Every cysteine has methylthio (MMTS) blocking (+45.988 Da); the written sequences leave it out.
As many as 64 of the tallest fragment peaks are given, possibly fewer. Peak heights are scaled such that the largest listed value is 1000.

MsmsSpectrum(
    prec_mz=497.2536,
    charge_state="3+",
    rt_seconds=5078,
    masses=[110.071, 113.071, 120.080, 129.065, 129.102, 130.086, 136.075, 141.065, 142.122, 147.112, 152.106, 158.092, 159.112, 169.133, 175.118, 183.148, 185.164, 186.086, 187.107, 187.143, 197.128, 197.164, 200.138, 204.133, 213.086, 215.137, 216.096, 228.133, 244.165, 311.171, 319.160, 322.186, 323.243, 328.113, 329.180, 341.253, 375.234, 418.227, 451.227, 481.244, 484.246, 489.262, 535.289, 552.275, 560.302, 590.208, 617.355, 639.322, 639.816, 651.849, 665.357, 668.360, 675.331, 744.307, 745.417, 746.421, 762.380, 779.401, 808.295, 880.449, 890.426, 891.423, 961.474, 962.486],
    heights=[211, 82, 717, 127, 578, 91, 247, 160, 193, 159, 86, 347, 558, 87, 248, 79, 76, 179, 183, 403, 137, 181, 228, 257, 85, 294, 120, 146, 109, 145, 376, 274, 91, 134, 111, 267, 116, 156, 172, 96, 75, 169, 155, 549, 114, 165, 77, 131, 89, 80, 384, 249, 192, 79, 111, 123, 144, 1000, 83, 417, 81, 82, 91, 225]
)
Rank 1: KVIPDDFDAAVN[+0.9840]GK (confidence 99%)
Molecular formula: C66H104N16O23 | Calculated monoisotopic mass: 1488.7460 Da | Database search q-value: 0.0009 | Source protein: Eukaryotic translation initiation factor 2 subunit beta (SUI3, P09064) | Protein's organism: Saccharomyces cerevisiae | Precursor neutral mass: 1488.739 Da | Order taken from the database: K1-I3, P4-D6
Identified fragments: immonium F at 120.08, y(1)-H2O at 129.10, y(1)-NH3 at 130.09, y(1) at 147.11, y(2)-NH3 at 187.11, y(2) at 204.13, y(3) at 319.16, b(3)-H2O at 323.24, internal PDD at 328.11, b(3) at 341.25, y(4) at 418.23, y(5) at 489.26, y(6) at 560.30, internal PDDFD at 590.21, b(6) at 668.36, y(7) at 675.33

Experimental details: The sample was obtained from Saccharomyces cerevisiae. Recorded for this sample: material: whole cell lysate, affinity pulldown eluate; medium: YPD; time: mid-exponential phase. Proteolysis: trypsin. The mass spectrometer was Q Exactive.